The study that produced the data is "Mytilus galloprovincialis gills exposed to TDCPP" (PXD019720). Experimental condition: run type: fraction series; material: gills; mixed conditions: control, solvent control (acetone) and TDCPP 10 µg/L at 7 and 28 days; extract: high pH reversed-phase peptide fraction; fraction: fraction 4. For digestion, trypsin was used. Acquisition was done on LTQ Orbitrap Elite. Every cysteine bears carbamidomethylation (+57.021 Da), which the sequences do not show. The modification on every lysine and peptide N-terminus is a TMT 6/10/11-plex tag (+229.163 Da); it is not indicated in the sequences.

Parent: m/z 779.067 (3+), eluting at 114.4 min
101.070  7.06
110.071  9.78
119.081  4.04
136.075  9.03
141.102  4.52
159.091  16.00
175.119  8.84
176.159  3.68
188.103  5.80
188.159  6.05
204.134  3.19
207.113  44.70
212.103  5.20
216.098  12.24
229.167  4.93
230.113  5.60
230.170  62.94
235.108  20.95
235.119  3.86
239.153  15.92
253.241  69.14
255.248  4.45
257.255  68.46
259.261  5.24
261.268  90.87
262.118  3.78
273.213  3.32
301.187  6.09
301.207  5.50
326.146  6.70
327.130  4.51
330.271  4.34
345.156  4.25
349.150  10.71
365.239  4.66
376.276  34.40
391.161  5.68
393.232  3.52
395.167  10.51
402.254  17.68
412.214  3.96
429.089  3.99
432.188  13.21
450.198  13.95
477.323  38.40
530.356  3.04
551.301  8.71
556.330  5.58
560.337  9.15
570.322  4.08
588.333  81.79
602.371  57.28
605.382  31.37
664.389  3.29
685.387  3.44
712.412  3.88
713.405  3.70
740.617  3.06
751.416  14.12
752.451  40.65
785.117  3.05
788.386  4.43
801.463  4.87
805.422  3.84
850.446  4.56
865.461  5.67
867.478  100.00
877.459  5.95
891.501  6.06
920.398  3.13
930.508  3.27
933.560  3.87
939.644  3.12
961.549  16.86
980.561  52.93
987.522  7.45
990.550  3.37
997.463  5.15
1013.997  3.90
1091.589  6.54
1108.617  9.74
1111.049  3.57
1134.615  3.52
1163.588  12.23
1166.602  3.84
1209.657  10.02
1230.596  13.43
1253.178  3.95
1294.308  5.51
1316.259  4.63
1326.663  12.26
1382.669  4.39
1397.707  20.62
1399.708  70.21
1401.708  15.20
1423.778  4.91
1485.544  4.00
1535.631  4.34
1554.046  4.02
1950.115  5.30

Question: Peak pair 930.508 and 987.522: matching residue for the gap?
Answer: Spacing 57.014 -> glycine (G), residue mass 57.021.

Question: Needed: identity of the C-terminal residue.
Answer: K, lysine.

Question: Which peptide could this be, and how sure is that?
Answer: ATWPPHWNEGEAQPEK
Assignment confidence: high, 99%

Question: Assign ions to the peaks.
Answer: 101.070 = Imm-Q | 110.071 = Imm-H | 159.091 = Imm-W | 230.170 = tag ion | 273.213 = a1+ | 301.207 = b1+ | 376.276 = y1+ | 402.254 = b2+ | 560.337 = a3+ | 570.322 = b3-H2O+ | 588.333 = b3+ | 602.371 = y3+ | 685.387 = b4+ | 712.412 = y4-H2O+ | 713.405 = y4-NH3+ | 801.463 = y5+ | 930.508 = y6+ | 987.522 = y7+